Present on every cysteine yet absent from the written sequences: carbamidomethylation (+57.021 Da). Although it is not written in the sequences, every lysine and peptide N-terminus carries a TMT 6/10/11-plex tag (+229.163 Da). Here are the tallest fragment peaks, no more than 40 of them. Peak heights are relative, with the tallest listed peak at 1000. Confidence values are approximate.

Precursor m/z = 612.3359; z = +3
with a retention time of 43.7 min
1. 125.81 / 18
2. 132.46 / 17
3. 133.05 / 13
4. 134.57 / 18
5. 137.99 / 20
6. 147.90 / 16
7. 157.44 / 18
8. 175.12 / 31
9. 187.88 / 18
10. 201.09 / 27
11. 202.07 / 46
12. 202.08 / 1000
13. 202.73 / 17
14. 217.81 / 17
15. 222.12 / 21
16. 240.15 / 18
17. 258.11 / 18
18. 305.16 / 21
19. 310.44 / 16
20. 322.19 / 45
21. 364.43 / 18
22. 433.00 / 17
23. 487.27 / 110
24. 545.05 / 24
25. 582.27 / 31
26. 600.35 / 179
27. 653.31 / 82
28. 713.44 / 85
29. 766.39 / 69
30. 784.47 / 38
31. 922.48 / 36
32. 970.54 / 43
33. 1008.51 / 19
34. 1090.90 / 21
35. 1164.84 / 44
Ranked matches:
- AADLIAEGVIAMEFR [0.99]
Molecular formula: C79[13C]4H136N19[15N]O24S
Error: -0.2 ppm
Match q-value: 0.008
Precursor neutral mass: 1833.986 Da
Residues the ladder does not order: A1-D3, M12-E13
Annotation: 175.12 is y1, 258.11 is int. AEG, 305.16 is y2-NH3, 322.19 is y2, 487.27 is b3, 582.27 is y4, 600.35 is b4, 653.31 is y5, 713.44 is b5, 766.39 is y6, 784.47 is b6, 922.48 is y8, 970.54 is b8

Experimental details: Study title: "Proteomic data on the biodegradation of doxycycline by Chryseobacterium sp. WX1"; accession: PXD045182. The biological material was derived from Chryseobacterium sp. P567. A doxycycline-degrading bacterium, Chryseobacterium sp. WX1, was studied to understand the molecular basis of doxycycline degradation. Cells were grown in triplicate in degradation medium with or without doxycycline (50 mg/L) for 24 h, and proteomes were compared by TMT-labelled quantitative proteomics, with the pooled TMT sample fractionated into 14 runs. Sample details: strain: WX1; material: cells; time: 24 h; medium: doxycycline degradation medium. Digestion protease: trypsin. Instrument: Orbitrap Exploris 480, HCD.